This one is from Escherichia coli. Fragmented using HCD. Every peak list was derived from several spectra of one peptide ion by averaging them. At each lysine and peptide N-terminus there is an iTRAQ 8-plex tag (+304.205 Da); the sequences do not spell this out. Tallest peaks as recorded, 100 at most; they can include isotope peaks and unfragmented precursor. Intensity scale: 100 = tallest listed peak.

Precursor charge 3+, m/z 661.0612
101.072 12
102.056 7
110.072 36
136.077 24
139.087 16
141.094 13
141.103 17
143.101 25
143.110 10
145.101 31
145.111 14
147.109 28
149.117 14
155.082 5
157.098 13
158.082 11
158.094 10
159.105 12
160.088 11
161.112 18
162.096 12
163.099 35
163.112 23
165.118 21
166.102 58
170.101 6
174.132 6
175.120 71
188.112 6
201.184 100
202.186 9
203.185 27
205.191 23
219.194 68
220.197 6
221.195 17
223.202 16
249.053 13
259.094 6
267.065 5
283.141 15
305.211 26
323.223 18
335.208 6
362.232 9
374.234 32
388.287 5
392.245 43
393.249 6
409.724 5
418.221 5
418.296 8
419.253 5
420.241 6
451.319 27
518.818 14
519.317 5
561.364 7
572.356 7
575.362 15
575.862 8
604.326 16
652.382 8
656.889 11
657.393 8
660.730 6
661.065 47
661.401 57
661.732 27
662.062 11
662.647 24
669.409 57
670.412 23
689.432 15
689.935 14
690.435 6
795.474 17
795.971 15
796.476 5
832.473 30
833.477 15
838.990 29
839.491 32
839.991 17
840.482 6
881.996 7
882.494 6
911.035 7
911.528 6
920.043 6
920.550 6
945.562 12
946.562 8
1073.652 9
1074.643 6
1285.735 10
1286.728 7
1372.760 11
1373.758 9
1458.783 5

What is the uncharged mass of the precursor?
Evaluating 3 × (m/z − 1.00728) gives 1980.162 Da.

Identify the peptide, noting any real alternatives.
1) SPDKIYPGQVLR	confident

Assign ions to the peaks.
m/z 101.072: immonium Q
m/z 136.077: immonium Y
m/z 158.094: y1-NH3
m/z 175.120: y1
m/z 283.141: internal PGQ
m/z 305.211: tag ion
m/z 335.208: y6++
m/z 392.245: b1
m/z 393.249: b1 13C
m/z 518.818: b4++
m/z 519.317: b4++ 13C
m/z 572.356: y5
m/z 575.362: b5++
m/z 575.862: b5++ 13C
m/z 604.326: b3
m/z 652.382: y6-NH3
m/z 656.889: b6++
m/z 657.393: b6++ 13C
m/z 661.065: parent+++
m/z 661.401: parent+++ 13C
m/z 661.732: parent+++ 13C2
m/z 662.062: parent+++ 13C3
m/z 669.409: y6
m/z 670.412: y6 13C
m/z 689.432: y9++
m/z 689.935: y9++ 13C
m/z 690.435: y9++ 13C2
m/z 795.474: y11++
m/z 795.971: y11++ 13C
m/z 796.476: y11++ 13C2
m/z 832.473: y7
m/z 833.477: y7 13C
m/z 838.990: b10-NH3++
m/z 839.491: b10-NH3++ 13C
m/z 839.991: b10-NH3++ 13C2
m/z 840.482: b10-NH3++ 13C3
m/z 945.562: y8
m/z 946.562: y8 13C

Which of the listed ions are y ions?
y1, y5, y6, y7, y8, y9 and y11.

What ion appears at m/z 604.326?
Ion b3 is the peak at m/z 604.326: the first 3 residues (SPD), charge 1+.